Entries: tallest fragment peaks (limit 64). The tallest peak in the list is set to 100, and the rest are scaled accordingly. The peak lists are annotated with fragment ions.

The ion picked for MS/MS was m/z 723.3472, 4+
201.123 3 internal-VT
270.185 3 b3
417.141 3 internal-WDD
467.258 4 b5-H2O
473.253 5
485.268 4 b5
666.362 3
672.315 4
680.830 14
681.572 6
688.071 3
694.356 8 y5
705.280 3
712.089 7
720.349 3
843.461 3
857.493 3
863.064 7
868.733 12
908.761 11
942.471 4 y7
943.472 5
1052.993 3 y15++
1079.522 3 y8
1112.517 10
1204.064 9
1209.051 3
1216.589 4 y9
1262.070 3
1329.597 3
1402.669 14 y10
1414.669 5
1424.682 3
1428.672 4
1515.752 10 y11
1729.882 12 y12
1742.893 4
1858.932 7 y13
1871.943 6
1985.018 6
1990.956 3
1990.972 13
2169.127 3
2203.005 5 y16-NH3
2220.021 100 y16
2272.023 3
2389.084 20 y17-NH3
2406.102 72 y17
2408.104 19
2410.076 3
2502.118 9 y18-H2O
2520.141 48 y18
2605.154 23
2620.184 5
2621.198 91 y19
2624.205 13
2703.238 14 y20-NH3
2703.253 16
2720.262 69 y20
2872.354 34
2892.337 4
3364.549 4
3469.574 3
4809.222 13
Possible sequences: {"GIVTNWDDMEK[hydroxyisobutyryl]IWHHTFYNELR": 0.90}
Modified residues: hydroxyisobutyrylation on K11; Calculated monoisotopic mass: 2889.3544 Da; Share of listed intensity explained: 63%; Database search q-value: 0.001; Precursor neutral mass: 2889.360 Da; Peptide ends: one end was not made by the enzyme; Residues the ladder does not order: G1-I2, D8-M9, T16-F17, Y18-R22

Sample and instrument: Organism of origin: Mus musculus. Experimental condition: material: kidney. The protein sample was treated with trypsin for digestion. Data were collected on timsTOF Pro. Fragments with a clear isotope pattern were recalculated as singly charged ions.